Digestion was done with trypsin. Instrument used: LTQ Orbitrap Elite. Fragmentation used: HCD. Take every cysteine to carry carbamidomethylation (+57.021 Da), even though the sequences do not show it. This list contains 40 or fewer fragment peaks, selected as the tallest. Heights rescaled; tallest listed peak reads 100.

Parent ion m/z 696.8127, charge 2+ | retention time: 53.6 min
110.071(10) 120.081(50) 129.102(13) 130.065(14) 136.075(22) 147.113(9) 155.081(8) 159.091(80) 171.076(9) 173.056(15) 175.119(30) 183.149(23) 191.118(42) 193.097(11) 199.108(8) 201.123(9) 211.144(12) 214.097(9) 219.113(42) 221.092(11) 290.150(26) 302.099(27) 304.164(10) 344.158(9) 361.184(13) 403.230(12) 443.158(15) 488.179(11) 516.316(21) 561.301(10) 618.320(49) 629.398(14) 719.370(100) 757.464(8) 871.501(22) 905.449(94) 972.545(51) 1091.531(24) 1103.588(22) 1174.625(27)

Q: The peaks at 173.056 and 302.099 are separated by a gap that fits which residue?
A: It works out to 129.043, which fits glutamate (E) (residue mass 129.043).

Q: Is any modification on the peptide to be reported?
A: No modifications to list.

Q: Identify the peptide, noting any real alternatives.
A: DGEWWTGSIGER
Match probability: 0.99

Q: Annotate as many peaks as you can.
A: 175.119 (y1+) | 304.164 (y2+) | 361.184 (y3+) | 561.301 (y5+) | 618.320 (y6+) | 719.370 (y7+) | 905.449 (y8+) | 1091.531 (y9+) | 173.056 (b2+) | 302.099 (b3+) | 488.179 (b4+) | 344.158 (y3-NH3+) | 201.123 (internal-SI) | 159.091 (imm(W))
Probably mixed in: AFAMTNQILVER [z=2] - 219.113 (b2+) | 290.150 (b3+) | 403.230 (y3+) | 516.316 (y4+) | 629.398 (y5+) | 871.501 (y7+) | 972.545 (y8+) | 1103.588 (y9+) | 1174.625 (y10+)